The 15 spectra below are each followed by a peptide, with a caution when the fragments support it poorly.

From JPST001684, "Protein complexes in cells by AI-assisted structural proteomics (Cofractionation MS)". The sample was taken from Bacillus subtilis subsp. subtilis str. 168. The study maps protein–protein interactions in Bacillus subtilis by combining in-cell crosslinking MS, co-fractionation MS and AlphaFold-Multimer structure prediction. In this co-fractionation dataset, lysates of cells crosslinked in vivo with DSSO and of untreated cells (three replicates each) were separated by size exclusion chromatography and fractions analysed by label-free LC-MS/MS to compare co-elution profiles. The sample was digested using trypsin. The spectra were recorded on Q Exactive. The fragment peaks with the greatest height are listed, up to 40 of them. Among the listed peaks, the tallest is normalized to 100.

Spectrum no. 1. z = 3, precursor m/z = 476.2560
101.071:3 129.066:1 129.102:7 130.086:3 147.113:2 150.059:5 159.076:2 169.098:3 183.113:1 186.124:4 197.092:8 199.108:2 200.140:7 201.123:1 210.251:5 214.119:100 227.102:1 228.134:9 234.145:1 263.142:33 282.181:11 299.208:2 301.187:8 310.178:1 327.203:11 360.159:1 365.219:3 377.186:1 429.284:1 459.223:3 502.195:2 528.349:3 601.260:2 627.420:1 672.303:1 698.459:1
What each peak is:
147.113,y_1 +K
129.102,y_1-H2O
130.086,y_1-NH3
101.071,imm Q
Assignment: AQVQYYGTGRRK - low

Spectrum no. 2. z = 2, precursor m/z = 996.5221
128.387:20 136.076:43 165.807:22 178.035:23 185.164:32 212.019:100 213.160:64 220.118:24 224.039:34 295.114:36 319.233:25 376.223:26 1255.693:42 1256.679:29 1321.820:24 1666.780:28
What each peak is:
1255.693,y_12
213.160,b_2 +VI
376.223,b_3 +Y
185.164,a_2
136.076,imm Y
Assignment: VIYMETPSNPTLGITDIK - low

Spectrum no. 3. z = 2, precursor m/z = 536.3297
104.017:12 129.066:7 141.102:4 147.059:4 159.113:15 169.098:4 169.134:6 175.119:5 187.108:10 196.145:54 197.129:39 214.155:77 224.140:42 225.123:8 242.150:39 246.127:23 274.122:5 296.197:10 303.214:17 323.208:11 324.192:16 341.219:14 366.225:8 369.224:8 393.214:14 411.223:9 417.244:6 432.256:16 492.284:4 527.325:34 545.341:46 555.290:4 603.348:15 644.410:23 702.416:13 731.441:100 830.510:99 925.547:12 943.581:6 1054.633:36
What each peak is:
303.214,y_2 +RK
432.256,y_3 +E
545.341,y_4 +I
644.410,y_5 +V
731.441,y_6 +S
366.225,y_6++
830.510,y_7 +V
242.150,b_2 +QL
341.219,b_3 +V
925.547,b_8
224.140,b_2-H2O
225.123,b_2-NH3
323.208,b_3-H2O
324.192,b_3-NH3
411.223,b_4-NH3
214.155,a_2
159.113,internal VS-CO
169.098,internal VS-H2O
187.108,internal VS
Assignment: QLVSVIERK - very high

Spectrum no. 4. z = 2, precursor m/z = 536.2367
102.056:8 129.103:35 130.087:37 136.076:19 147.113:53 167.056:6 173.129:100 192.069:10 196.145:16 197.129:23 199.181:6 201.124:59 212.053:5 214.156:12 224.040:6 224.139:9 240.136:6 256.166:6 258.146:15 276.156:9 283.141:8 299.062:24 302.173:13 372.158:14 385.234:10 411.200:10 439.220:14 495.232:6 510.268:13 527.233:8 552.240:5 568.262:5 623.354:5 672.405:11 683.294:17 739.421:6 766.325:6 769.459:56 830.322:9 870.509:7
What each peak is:
147.113,y_1 +K
276.156,y_2 +E
439.220,y_3 +Y
568.262,y_4 +E
683.294,y_5 +D
830.322,y_6 +M[Oxidation]
129.103,y_1-H2O
130.087,y_1-NH3
258.146,y_2-H2O
766.325,y_6-CH4SO
224.139,b_2-H2O
372.158,b_3-NH3
214.156,a_2
527.233,prec-H2O++
102.056,imm E
136.076,imm Y
Assignment: QLM[Oxidation]DEYEK - very high

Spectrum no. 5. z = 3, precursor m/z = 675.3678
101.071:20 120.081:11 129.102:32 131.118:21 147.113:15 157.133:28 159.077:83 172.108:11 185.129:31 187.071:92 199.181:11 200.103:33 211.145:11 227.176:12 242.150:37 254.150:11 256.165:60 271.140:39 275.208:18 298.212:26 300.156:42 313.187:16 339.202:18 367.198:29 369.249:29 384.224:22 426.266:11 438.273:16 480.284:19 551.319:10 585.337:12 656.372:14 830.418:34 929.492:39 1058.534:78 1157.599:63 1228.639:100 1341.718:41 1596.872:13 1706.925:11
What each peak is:
147.113,y_1 +K
275.208,y_2 +K
438.273,y_3 +Y
585.337,y_4 +F
656.372,y_5 +A
830.418,y_6 +C[+71.0371]
929.492,y_7 +V
1058.534,y_8 +E
1157.599,y_9 +V
1228.639,y_10 +A
1341.718,y_11 +L
1596.872,y_14 +AAL
187.071,b_2 +DA
300.156,b_3 +I
129.102,y_1-H2O
1706.925,y_15-H2O
159.077,a_2
157.133,internal AI-CO
172.108,internal QA-CO
185.129,internal AI
199.181,internal LL-CO
200.103,internal QA
227.176,internal LL
242.150,internal IQ
256.165,internal AAL
271.140,internal QAA
298.212,internal ALL
313.187,internal AIQ
369.249,internal AALL
384.224,internal AIQA
101.071,imm Q
120.081,imm F
Assignment: DAIQAALLAVEVC[+71.0371]AFYKK - high

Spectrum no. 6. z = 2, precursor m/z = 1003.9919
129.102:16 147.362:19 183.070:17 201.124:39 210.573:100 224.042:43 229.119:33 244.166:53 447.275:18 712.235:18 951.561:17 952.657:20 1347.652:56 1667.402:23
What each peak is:
244.166,y_2 +PK
1347.652,y_12
229.119,b_2 +EV
129.102,y_1-H2O
201.124,a_2
Assignment: EVGSSLSPDANGILMYEPK - low

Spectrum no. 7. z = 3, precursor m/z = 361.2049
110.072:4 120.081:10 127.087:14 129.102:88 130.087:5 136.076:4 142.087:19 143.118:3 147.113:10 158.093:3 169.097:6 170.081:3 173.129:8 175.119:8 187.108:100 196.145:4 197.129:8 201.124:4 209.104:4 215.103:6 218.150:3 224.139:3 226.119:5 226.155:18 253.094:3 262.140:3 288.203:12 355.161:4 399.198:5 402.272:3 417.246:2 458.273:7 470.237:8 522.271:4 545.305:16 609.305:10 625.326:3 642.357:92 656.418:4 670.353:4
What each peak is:
175.119,y_1 +R
288.203,y_2 +I
417.246,y_3 +E
545.305,y_4 +Q
642.357,y_5 +P
215.103,b_2 +DV
158.093,y_1-NH3
625.326,y_5-NH3
187.108,a_2
197.129,internal VP
226.119,internal PQ
226.155,internal PK
355.161,internal PQE
Assignment: DVPKPQEIR - very high

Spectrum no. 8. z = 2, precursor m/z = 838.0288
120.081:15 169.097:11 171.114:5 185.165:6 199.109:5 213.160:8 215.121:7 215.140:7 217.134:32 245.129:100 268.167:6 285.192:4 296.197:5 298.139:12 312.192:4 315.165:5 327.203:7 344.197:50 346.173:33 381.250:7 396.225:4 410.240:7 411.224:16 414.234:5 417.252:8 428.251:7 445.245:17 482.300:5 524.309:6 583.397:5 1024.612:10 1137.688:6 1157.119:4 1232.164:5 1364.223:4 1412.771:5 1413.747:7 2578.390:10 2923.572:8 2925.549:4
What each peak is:
583.397,y_5
1024.612,y_9
1137.688,y_10 +I
199.109,b_2 +TP
312.192,b_3 +L
171.114,a_2
Assignment: TPLLLIAEQIPVLVR - high

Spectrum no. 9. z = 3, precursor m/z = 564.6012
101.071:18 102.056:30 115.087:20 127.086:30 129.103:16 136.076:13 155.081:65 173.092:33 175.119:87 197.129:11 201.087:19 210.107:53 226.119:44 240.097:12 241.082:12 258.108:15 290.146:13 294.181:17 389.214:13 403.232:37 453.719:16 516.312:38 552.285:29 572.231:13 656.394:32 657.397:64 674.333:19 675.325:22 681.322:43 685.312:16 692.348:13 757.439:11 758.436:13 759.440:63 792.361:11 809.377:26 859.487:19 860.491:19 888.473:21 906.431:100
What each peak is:
175.119,y_1 +R
290.146,y_2 +D
389.214,y_3 +V
681.322,y_5 +EY
809.377,y_6 +Q
906.431,y_7 +P
453.719,y_7++
201.087,b_2 +AE
572.231,b_5 +QEN
685.312,b_6 +I
173.092,a_2
101.071,imm Q
102.056,imm E
136.076,imm Y
Assignment: AEQENITPQEYVDR - very high

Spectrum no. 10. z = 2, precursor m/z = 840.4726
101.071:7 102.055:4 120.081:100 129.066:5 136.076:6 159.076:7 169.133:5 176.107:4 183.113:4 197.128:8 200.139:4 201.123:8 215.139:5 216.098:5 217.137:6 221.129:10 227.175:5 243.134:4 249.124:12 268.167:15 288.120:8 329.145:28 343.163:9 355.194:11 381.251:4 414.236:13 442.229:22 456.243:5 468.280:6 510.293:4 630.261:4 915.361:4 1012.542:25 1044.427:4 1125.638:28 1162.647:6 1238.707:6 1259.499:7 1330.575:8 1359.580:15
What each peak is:
1012.542,y_10
1125.638,y_11 +I
1238.707,y_12 +I
329.145,b_3 +VDN
442.229,b_4 +L
414.236,a_4
221.129,internal TF-CO
227.175,internal LI
249.124,internal TF
343.163,internal DNL
456.243,internal DNLI
120.081,imm F
136.076,imm Y
Assignment: VDNLIIGGGLAYTFVK - high

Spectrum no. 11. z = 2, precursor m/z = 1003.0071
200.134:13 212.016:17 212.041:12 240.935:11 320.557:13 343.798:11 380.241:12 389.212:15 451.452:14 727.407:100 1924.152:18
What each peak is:
389.212,y_4
727.407,y_7 +PQL
Assignment: ISSADSM[Oxidation]ASLWIPQLGGQK - low

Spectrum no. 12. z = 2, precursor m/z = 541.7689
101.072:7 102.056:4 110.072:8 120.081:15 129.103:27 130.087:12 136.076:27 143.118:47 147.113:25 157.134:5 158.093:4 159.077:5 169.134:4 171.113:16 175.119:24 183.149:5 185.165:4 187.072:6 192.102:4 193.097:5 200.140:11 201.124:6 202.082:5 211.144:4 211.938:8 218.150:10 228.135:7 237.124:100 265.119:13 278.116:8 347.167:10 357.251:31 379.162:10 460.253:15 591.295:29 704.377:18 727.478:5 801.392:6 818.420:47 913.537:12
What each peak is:
175.119,y_1 +R
347.167,y_3 +GD
460.253,y_4 +I
591.295,y_5 +M
704.377,y_6 +L
818.420,y_7 +N
265.119,b_2 +TY
379.162,b_3 +N
158.093,y_1-NH3
801.392,y_7-NH3
237.124,a_2
143.118,internal IG-CO
171.113,internal IG
200.140,internal NL-CO
228.135,internal NL
278.116,internal YN
136.076,imm Y
Assignment: TYNLMIGDR - very high

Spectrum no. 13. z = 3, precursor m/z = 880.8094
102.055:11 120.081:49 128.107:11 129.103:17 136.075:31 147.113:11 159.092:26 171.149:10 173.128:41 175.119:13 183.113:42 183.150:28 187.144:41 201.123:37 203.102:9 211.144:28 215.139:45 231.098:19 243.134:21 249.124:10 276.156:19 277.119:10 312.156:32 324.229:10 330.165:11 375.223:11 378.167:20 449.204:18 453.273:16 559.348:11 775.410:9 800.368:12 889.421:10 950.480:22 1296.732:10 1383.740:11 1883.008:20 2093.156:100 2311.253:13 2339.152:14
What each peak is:
147.113,y_1 +K
276.156,y_2 +E
375.223,y_3 +V
559.348,y_5 +AL
775.410,y_7 +TD
1296.732,y_12
1383.740,y_13 +S
1883.008,y_18
2093.156,y_20 +PI
2311.253,y_22 +FA
201.123,b_2 +VT
330.165,b_3 +E
129.103,y_1-H2O
183.113,b_2-H2O
312.156,b_3-H2O
173.128,a_2
183.150,internal PI-CO
187.144,internal IT-CO
203.102,internal TE-CO
211.144,internal PI
215.139,internal IT
231.098,internal TE
243.134,internal LE
249.124,internal EF-CO
277.119,internal EF
324.229,internal PIL
378.167,internal TEF
449.204,internal TEFA
453.273,internal PILE
102.055,imm E
120.081,imm F
Assignment: VTEFAPILEVSASHITAVTDALVEK - high

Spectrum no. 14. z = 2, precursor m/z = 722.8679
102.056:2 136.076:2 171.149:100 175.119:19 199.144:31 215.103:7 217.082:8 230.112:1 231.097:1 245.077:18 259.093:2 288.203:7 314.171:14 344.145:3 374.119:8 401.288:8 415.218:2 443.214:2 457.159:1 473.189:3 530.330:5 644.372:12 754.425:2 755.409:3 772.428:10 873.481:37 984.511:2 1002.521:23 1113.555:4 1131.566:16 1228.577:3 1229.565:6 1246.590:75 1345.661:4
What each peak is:
175.119,y_1 +R
288.203,y_2 +L
401.288,y_3 +L
530.330,y_4 +E
644.372,y_5 +N
772.428,y_6 +Q
873.481,y_7 +T
1002.521,y_8 +E
1131.566,y_9 +E
1246.590,y_10 +D
1345.661,y_11 +V
199.144,b_2 +VV
314.171,b_3 +D
443.214,b_4 +E
754.425,y_6-H2O
755.409,y_6-NH3
984.511,y_8-H2O
1113.555,y_9-H2O
1228.577,y_10-H2O
1229.565,y_10-NH3
171.149,a_2
415.218,a_4
215.103,internal VD
217.082,internal DE-CO
230.112,internal TQ
231.097,internal ET
245.077,internal DE
259.093,internal EE
344.145,internal VDE
374.119,internal DEE
473.189,internal VDEE
102.056,imm E
Assignment: VVDEETQNELLR - very high

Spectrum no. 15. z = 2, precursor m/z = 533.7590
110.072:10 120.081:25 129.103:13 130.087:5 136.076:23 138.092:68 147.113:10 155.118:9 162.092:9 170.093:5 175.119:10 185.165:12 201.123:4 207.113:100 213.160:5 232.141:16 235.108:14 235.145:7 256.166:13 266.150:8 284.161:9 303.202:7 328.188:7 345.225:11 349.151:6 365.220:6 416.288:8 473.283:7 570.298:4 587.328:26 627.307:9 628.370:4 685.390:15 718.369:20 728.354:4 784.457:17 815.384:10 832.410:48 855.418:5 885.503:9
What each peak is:
175.119,y_1 +R
232.141,y_2 +G
345.225,y_3 +L
473.283,y_4 +Q
587.328,y_5 +N
718.369,y_6 +M
832.410,y_7 +N
235.108,b_2 +SF
349.151,b_3 +N
570.298,y_5-NH3
815.384,y_7-NH3
207.113,a_2
120.081,imm F
Assignment: SFNMNQLGR - very high